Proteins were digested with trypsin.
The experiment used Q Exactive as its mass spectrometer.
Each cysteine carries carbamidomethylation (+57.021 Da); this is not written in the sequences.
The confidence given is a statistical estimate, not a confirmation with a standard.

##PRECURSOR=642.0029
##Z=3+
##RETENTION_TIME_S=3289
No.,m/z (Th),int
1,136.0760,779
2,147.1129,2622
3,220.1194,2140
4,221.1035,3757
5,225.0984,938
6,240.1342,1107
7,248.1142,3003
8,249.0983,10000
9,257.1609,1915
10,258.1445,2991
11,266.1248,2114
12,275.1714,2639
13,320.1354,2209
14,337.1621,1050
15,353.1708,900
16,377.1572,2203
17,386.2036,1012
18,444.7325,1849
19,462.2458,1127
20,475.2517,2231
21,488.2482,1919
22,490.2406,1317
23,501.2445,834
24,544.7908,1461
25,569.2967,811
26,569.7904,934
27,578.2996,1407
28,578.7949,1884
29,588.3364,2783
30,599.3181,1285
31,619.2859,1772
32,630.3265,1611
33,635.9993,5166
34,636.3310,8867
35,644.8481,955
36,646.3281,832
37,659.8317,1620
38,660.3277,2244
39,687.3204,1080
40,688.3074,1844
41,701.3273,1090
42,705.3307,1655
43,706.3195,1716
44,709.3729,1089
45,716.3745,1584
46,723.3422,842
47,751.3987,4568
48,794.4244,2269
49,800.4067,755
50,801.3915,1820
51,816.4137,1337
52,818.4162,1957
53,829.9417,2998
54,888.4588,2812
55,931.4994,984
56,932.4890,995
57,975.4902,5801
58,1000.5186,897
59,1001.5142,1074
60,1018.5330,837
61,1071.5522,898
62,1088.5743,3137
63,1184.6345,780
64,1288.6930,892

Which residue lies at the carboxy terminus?
Lysine [K].

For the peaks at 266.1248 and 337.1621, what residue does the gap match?
Gap 71.0373: alanine (A), residue mass 71.0371.

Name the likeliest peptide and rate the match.
1) QHAGLESIISHYLAEQK - 99%

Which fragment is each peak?
- 136.0760: imm(Y)
- 147.1129: y1
- 225.0984: internal SH
- 248.1142: b2-H2O
- 249.0983: b2-NH3
- 257.1609: y2-H2O
- 258.1445: y2-NH3
- 266.1248: b2
- 275.1714: y2
- 320.1354: b3-NH3
- 337.1621: b3
- 353.1708: b7-H2O²⁺
- 377.1572: b4-NH3
- 386.2036: y3-H2O
- 444.7325: y7²⁺
- 475.2517: y4
- 488.2482: y8²⁺
- 490.2406: b5-NH3
- 501.2445: internal ISHY
- 544.7908: y9²⁺
- 578.2996: b11-H2O²⁺
- 578.7949: b11-NH3²⁺
- 588.3364: y5
- 599.3181: y16³⁺
- 619.2859: b6-NH3
- 635.9993: parent-H2O³⁺
- 636.3310: parent-H2O³⁺ iso1
- 644.8481: y11²⁺
- 659.8317: b12-H2O²⁺
- 660.3277: b12-NH3²⁺
- 705.3307: b7-H2O
- 706.3195: b7-NH3
- 709.3729: y12²⁺
- 716.3745: b13-H2O²⁺
- 723.3422: b7
- 751.3987: y6
- 794.4244: y14²⁺
- 816.4137: b15-H2O²⁺
- 818.4162: b8-H2O
- 829.9417: y15²⁺
- 888.4588: y7
- 931.4994: b9-H2O
- 932.4890: b9-NH3
- 975.4902: y8
- 1018.5330: b10-H2O
- 1071.5522: y9-NH3
- 1088.5743: y9
- 1184.6345: y10-NH3
- 1288.6930: y11